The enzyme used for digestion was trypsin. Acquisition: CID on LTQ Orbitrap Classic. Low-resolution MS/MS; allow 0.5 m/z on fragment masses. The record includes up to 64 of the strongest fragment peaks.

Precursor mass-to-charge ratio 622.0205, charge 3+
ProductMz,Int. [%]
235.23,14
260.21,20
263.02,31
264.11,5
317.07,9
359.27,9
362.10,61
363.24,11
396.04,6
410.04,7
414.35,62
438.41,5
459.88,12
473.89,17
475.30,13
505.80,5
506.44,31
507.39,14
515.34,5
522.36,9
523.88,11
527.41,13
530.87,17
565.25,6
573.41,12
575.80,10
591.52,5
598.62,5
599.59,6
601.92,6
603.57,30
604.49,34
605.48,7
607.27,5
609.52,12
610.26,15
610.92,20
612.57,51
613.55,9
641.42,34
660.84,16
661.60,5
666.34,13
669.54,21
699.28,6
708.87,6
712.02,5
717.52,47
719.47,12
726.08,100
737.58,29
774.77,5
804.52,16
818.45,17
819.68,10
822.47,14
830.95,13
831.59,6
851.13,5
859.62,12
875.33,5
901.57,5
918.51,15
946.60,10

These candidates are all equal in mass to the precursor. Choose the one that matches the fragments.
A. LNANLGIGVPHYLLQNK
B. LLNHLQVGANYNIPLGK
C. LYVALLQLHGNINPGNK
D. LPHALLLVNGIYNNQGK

Chosen: B (LLNHLQVGANYNIPLGK).

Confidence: very high, 99%
Fragment ions: y4 at 414.35, b8++ at 438.41, y8++ at 459.88, b9++ at 473.89, y10++ at 523.88, y5 at 527.41, b10++ at 530.87, b5-H2O or y11++ at 573.41, b5 at 591.52, b11-H2O++ at 603.57, b11++ at 612.57, y6 at 641.42, b12++ at 669.54, b6 at 719.47, b13++ at 726.08, y7 at 804.52, b7 at 818.45, b15++ at 830.95, b16++ at 859.62, y8 at 918.51, b9 at 946.60